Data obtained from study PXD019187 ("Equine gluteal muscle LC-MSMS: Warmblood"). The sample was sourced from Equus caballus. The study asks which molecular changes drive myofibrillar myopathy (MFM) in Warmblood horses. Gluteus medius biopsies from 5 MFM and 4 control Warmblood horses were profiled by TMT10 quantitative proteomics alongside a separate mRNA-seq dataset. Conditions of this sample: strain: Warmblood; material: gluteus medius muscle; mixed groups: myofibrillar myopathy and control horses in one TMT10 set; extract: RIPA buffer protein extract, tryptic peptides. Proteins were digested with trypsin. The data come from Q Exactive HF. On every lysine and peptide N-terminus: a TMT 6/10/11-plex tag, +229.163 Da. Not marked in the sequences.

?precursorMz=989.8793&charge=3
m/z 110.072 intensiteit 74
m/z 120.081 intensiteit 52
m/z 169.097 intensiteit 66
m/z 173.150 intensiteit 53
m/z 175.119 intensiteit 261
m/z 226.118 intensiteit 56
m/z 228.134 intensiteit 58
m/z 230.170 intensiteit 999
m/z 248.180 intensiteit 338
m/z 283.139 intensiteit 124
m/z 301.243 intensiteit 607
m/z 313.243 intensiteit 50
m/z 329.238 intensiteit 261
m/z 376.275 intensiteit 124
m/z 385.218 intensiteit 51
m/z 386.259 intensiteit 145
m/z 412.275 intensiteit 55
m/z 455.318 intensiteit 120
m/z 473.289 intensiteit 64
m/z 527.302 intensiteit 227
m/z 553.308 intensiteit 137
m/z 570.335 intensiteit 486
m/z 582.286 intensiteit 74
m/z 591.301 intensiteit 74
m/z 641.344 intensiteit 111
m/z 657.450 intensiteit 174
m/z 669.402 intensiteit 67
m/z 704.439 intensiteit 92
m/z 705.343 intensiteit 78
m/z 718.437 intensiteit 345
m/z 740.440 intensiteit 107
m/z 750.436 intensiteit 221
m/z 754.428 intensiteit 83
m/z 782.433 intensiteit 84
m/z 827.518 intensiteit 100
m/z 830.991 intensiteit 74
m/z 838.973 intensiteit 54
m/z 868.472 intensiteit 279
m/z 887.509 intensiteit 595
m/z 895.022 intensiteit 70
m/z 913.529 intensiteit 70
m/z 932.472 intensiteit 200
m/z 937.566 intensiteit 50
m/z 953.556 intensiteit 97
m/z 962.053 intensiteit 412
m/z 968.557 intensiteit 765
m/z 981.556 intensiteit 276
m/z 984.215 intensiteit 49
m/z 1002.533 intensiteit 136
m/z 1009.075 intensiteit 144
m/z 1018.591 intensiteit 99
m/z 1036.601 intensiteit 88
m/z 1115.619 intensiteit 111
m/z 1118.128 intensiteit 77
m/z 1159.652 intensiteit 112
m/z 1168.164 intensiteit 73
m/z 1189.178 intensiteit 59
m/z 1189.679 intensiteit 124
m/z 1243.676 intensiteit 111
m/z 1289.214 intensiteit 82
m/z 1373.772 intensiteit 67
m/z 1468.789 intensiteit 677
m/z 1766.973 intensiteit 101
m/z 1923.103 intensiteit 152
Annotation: 120.081 is F immonium; 169.097 is internal PA; 175.119 is y1; 226.118 is internal PQ; 228.134 is internal NL; 230.170 is whole tag; 283.139 is internal PAN; 301.243 is a1; 329.238 is b1; 385.218 is y3-NH3; 412.275 is b2-CH4SO; 455.318 is internal PK; 527.302 is b3-CH4SO; 553.308 is y5-NH3; 570.335 is y5; 582.286 is internal PQQID; 591.301 is b3; 641.344 is b4-CH4SO; 669.402 is y6; 705.343 is b4; 740.440 is y7; 750.436 is b9 2+; 754.428 is b5-CH4SO; 868.472 is b6-CH4SO; 887.509 is y8; 913.529 is y14 2+; 932.472 is b6; 962.053 is y15 2+; 968.557 is precursor-CH4SO 3+; 981.556 is b7-CH4SO; 984.215 is precursor-NH3 3+; 1002.533 is y9; 1018.591 is y16 2+; 1115.619 is y10; 1189.178 is y19 2+; 1189.679 is y19 2+ isotope; 1243.676 is y11; 1468.789 is y13; 1923.103 is y15
Best candidate: VM(+15.99)DNLNLPKPQQIDFAVPANLR 99%
Mods: oxidation on M2
Elemental formula: C127[13C]8H221N33[15N]2O37S
Precursor mass error: -8.6 ppm
Share of listed intensity explained: 76%
Measured neutral mass: 2966.616 Da